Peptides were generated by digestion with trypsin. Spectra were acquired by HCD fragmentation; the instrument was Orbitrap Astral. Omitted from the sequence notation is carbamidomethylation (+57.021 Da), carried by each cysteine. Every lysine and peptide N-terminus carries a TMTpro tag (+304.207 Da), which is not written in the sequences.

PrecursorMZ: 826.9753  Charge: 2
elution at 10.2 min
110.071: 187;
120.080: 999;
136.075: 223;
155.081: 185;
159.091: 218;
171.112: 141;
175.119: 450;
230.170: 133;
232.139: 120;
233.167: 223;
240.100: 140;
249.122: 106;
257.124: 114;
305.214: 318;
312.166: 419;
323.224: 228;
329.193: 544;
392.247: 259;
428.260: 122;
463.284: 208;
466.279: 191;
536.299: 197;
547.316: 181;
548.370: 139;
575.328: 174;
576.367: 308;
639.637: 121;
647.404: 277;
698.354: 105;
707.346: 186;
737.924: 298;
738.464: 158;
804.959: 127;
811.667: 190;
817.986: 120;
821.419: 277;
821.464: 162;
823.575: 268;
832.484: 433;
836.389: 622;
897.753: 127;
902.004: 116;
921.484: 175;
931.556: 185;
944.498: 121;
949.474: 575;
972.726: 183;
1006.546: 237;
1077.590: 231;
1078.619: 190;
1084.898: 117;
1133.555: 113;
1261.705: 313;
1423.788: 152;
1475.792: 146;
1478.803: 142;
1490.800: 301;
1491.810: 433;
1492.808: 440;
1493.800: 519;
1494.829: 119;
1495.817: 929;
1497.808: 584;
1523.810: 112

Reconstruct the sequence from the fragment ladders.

The 2+ precursor at m/z 826.9753 corresponds to a neutral mass of 1651.936 Da.

y series, C-terminal end first, starting from the mass of water plus a proton (19.018):
y1 175.119: +156.101 = R
y2 232.139: +57.020 = G
y3 329.193: +97.054 = P
y4 428.260: +99.067 = V
y5 575.328: +147.068 = F
y7 821.464: +246.136 = a mass that would fit F + V
y9 1006.546: +185.082 = a mass that would fit A + N, or G + Q
y10 1077.590: +71.044 = A
y12 1261.705: +184.115 = a mass that would fit A + L/I
Step from the final y ion to the whole peptide (MH+): 391.24 = S with the terminal +304.21

The b-ion series, read from the N-terminus, with a start of 1.007 (one proton):
b1 392.247: +391.240 = S with the terminal +304.21
b2 463.284: +71.037 = A
b3 576.367: +113.083 = L/I
b4 647.404: +71.037 = A
b6 832.484: +185.080 = a mass that would fit A + N, or G + Q
b7 931.556: +99.072 = V
b8 1078.619: +147.063 = F

So far the sequence reads SALA[185.080 Da]VFFVPGR, with masses in place of the unread parts. Leu and Ile weigh the same, so both are written L.

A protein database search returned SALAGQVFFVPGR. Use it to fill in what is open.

Gap 185.080 -> GQ (185.080)
The whole peptide comes to 1651.937 Da, against 1651.936 measured.

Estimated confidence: 99%
Interpreted peaks:
  120.080 imm. F
  175.119 y1
  232.139 y2
  257.124 internal-AGQ
  305.214 whole tag
  312.166 y3-17
  329.193 y3
  392.247 b1
  428.260 y4
  463.284 b2
  548.370 a3
  575.328 y5
  576.367 b3
  647.404 b4
  821.464 y7
  832.484 b6
  931.556 b7
  1006.546 y9
  1077.590 y10
  1078.619 b8
  1261.705 y12